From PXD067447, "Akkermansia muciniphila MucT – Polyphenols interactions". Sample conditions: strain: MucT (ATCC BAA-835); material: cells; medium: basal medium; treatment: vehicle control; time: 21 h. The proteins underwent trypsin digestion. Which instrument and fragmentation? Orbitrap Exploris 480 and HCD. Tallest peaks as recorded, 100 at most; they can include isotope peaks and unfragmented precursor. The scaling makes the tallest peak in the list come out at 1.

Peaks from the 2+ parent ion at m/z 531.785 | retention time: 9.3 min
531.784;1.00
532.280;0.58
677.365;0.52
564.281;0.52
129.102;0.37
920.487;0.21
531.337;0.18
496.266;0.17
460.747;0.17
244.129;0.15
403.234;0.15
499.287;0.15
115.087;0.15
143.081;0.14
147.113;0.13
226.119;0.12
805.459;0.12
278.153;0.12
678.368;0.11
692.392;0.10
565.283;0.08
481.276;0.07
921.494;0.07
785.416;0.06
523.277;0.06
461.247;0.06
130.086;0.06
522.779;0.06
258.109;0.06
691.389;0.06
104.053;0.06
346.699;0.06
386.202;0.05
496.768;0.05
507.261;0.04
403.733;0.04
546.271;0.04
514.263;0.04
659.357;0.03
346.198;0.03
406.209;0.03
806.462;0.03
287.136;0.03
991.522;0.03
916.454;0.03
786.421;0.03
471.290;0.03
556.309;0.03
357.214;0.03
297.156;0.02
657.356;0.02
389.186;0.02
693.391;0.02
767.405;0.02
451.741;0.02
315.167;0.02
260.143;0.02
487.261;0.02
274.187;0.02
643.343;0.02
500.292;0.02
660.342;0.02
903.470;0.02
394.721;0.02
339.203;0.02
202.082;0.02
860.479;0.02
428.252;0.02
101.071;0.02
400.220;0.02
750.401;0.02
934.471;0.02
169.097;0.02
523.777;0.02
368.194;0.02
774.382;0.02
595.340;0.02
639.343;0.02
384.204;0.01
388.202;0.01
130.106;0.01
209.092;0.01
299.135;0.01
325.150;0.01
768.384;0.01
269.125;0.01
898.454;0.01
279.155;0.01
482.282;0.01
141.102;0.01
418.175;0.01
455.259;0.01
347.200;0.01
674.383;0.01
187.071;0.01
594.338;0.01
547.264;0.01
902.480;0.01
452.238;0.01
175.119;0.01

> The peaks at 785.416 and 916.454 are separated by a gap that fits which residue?
The gap amounts to 131.038; the matching residue is methionine (M) at residue mass 131.040.

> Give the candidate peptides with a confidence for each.
AADKLGTQMK [almost certain]

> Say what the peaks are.
immonium Q (101.071), immonium M (104.053), a2+ (115.087), y1-H2O+ (129.102), y1-NH3+ (130.086), y1-H2O+ M+1 (130.106), b2+ (143.081), y1+ (147.113), int AD (187.071), int DK (244.129), b3+ (258.109), y2-H2O+ (260.143), int GTQ-H2O (269.125), y2+ (278.153), y2+ M+1 (279.155), int GTQ (287.136), int ADK (315.167), int DKL (357.214), b4-H2O+ (368.194), b8-H2O++ (384.204), b4+ (386.202), y3-H2O+ (388.202), y3-NH3+ (389.186), y7-NH3++ (394.721), int LGTQ (400.220), y7++ (403.234), y7++ M+1 (403.733), y3+ (406.209), int GTQM (418.175), int ADKL (428.252), y8-H2O++ (451.741), y8++ (460.747), y8++ M+1 (461.247), a5+ (471.290), b5-H2O+ (481.276), b5-H2O+ M+1 (482.282), y9-H2O++ (487.261), y9++ (496.266), y9++ M+1 (496.768), b5+ (499.287), b5+ M+1 (500.292), y4+ (507.261), p-H2O++ (522.779), p-H2O++ M+1 (523.277), p-H2O++ M+2 (523.777), p++ (531.784), y5-H2O+ (546.271), b6+ (556.309), y5+ (564.281), y5+ M+1 (565.283), b7-H2O+ (639.343), b7+ (657.356), y6-H2O+ (659.357), y6-NH3+ (660.342), y6+ (677.365), y6+ M+1 (678.368), b8-H2O+ (767.405), b8-NH3+ (768.384), b8+ (785.416), b8+ M+1 (786.421), y7+ (805.459), y7+ M+1 (806.462), y8-H2O+ (902.480), b9+ (916.454), y8+ (920.487), y8+ M+1 (921.494), y9+ (991.522)

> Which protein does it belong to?
Carbamoyl phosphate synthase large chain (carB, B2UPH5), residues 367 to 376.

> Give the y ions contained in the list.
y1, y2, y3, y4, y5, y6, y7, y8 and y9.

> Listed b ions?
b2, b3, b4, b5, b6, b7, b8 and b9.

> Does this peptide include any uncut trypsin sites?
1; cleavage was missed after K4.